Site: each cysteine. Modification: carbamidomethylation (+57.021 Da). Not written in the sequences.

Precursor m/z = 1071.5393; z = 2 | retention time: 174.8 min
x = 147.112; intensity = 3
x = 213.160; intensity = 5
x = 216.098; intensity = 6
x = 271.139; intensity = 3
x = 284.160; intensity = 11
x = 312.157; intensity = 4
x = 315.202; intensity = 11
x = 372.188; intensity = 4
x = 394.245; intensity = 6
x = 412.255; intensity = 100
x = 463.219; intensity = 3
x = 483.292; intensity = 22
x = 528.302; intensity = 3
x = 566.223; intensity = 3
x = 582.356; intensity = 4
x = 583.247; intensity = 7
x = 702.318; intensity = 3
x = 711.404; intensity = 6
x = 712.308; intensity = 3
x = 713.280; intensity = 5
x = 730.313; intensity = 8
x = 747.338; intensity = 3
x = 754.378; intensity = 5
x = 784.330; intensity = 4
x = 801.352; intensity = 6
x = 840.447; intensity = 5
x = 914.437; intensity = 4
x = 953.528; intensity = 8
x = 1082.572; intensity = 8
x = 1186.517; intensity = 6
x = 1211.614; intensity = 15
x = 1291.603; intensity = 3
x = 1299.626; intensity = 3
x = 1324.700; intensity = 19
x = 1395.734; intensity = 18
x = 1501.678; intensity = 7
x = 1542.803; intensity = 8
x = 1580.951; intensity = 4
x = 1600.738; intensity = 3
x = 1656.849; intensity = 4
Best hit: GVNTNNFALEELEEVAPPAK (0.99)
Mods: none; Elemental formula: C94H148N24O33; Calculated mass: 2141.0641 Da; Precursor mass error: -0.0 ppm; Intensity explained: 79%; Backbone bonds with an ion: 16 of 19; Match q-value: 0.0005; Specificity: one end was not made by the enzyme
What each peak is: 147.112 [y1], 315.202 [y3], 412.255 [y4], 483.292 [y5], 582.356 [y6], 711.404 [y7], 840.447 [y8], 953.528 [y9], 1082.572 [y10], 1211.614 [y11], 1324.700 [y12], 1395.734 [y13], 1542.803 [y14], 1656.849 [y15], 271.139 [b3], 372.188 [b4], 747.338 [b7], 394.245 [y4-H2O], 583.247 [b6-NH3], 730.313 [b7-NH3], 801.352 [b8-NH3], 914.437 [b9-NH3], 216.098 [internal NT]

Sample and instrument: Origin (species): Phormidium sp. OSCR. The digestion used trypsin. Run on Q Exactive, fragmented with HCD.